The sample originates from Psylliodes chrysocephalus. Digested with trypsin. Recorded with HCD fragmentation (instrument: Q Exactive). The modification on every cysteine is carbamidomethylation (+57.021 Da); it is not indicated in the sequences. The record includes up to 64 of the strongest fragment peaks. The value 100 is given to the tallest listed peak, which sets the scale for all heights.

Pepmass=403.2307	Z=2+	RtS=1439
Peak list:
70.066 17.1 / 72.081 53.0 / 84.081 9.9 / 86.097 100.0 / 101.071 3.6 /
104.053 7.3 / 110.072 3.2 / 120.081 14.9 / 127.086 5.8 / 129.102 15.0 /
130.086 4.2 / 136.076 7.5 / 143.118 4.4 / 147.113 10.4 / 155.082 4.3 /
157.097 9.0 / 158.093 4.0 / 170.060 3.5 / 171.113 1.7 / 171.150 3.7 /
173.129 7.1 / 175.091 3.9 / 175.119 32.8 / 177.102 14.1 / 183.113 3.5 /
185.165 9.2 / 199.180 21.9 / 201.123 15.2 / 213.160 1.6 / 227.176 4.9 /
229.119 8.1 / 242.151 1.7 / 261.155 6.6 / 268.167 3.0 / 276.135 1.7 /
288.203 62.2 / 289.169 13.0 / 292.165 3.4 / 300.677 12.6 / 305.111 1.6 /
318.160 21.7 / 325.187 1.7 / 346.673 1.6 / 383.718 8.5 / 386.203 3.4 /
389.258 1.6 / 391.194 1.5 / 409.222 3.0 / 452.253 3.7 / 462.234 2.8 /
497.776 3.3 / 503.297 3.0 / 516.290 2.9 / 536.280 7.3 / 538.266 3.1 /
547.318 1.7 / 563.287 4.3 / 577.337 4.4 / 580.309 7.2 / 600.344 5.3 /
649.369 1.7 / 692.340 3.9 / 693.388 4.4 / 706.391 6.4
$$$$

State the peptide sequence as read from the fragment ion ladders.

From precursor m/z 403.2307 and charge 2+, the neutral mass comes to 804.447 Da.

y series, C-terminal residue first, counted from water plus a proton (19.018):
y1 147.113: +128.095 = K
y2 261.155: +114.042 = N
y4 536.280: +275.125 = a gap that could be F + Q, or K + M(+15.99)
y5 649.369: +113.089 = L/I
y6 706.391: +57.022 = G
Between the last y ion and the whole peptide (MH+): 99.06 = V

From these steps alone: VGL(275.125 Da)NK. L is written for L/I.

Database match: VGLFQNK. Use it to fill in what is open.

The gap of 275.125 is FQ, calculated 275.127.
Calculated mass 804.449 Da; observed 804.447 Da.

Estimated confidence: 0.95
Annotated peaks: 72.08 imm(V), 84.08 imm(K-NH3), 86.10 imm(L/I), 101.07 imm(Q), 120.08 imm(F), 129.10 a(2), 130.09 y(1)-NH3, 147.11 y(1), 157.10 b(2), 261.16 y(2), 325.19 y(5)++, 536.28 y(4), 649.37 y(5), 706.39 y(6)